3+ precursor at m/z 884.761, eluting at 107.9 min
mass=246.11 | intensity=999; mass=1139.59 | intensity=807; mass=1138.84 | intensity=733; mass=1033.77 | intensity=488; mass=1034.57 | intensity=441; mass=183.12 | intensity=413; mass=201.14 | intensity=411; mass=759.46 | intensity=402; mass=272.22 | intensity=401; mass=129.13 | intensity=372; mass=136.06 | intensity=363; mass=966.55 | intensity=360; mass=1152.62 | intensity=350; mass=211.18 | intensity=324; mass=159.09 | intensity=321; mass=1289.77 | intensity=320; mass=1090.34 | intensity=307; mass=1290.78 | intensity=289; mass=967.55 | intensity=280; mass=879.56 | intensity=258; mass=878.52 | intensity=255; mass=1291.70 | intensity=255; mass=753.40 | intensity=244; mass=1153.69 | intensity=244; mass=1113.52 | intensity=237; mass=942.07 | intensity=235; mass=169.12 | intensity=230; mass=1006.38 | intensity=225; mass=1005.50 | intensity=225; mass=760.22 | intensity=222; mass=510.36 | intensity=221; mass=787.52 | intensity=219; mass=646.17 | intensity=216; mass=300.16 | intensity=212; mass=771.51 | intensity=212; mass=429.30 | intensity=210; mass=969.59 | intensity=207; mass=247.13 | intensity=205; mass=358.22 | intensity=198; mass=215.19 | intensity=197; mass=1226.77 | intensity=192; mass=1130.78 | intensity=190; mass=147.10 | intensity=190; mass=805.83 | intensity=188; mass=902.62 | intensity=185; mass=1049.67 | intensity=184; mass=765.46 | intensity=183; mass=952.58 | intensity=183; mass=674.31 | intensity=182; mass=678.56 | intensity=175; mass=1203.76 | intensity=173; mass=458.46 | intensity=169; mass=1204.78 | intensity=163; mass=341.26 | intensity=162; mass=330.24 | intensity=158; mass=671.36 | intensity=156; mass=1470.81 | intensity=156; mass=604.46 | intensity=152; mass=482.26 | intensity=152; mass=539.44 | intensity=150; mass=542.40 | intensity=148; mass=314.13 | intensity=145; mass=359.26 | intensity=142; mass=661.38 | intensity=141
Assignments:
- 201.14: y3++
- 1005.50: y9+
- 1152.62: y10+
- 1289.77: y11+
- 1033.77: y18++
- 1090.34: y19++
- 1138.84: y20++
- 759.46: y20+++
- 246.11: b2+
- 674.31: b6+
- 1153.69: y10+ isotope
- 1290.78: y11+ isotope
What it could be:
* MNMPISNEDMTVHFTSTLMALIR	probable
PTMs: none
Chemical formula: C113H186N30O35S4
Theoretical neutral mass: 2651.2580 Da
Matched intensity: 29%
Cleavages seen: 9 of 22
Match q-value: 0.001
Protein: Voltage-dependent N-type calcium channel subunit alpha-1B (Cacna1b, O55017)
Position in protein: 1769-1791

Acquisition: This one is from Mus musculus. enzyme=trypsin. Acquisition: HCD on Orbitrap Fusion Lumos. The fragment scans are low resolution (about ±0.5 m/z).